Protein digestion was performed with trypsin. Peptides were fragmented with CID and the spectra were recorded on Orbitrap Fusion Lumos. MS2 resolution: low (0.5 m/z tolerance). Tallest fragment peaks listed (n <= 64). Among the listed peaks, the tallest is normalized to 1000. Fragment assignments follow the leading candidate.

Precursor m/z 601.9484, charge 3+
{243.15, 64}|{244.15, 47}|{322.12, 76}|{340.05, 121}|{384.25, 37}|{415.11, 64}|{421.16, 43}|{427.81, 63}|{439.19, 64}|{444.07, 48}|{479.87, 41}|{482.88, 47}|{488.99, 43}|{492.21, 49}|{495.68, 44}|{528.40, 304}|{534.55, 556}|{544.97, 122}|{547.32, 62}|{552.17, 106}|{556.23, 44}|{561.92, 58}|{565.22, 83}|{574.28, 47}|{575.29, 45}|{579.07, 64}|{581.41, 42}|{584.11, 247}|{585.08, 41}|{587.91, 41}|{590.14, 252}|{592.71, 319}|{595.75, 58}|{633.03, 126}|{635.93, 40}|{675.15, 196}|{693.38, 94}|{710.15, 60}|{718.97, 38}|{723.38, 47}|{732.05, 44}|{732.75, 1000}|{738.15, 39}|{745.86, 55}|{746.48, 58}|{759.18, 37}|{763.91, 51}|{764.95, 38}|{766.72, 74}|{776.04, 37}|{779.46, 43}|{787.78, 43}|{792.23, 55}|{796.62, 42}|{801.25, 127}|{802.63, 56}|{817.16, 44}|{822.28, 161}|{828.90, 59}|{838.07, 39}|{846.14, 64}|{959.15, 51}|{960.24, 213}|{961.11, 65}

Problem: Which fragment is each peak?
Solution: y3 at 415.11, y4 at 528.40, y6 at 822.28, y13++ at 732.75, y14++ at 801.25, y14+++ at 534.55, b3 at 340.05, b5 at 552.17, b7 at 710.15, b11++ at 565.22, y5 or y12-H2O++ at 675.15

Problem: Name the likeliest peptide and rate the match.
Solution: AMHPDSAGSQFFIMHK (confident)

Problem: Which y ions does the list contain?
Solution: y3, y4, y6, y13 and y14.

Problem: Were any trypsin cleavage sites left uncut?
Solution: There are none.